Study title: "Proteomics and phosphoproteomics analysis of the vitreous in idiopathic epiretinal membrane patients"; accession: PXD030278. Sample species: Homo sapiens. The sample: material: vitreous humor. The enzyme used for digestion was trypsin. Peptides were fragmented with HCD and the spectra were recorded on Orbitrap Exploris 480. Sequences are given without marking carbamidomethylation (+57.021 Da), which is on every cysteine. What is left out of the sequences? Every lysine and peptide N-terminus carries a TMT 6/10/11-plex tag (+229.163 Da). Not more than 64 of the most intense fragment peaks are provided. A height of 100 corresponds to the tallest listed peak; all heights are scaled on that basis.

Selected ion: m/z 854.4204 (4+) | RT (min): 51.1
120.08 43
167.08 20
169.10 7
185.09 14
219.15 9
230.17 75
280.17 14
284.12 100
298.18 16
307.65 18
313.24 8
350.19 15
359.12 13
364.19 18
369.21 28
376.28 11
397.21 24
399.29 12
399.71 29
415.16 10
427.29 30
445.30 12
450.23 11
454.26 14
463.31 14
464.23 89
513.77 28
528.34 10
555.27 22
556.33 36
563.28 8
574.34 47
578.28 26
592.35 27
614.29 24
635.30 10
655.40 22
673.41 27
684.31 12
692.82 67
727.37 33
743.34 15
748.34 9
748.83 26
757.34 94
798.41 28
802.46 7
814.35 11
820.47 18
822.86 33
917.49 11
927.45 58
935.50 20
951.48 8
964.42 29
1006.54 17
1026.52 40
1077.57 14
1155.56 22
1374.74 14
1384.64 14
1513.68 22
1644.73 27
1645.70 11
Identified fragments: none made
Assignment: unassigned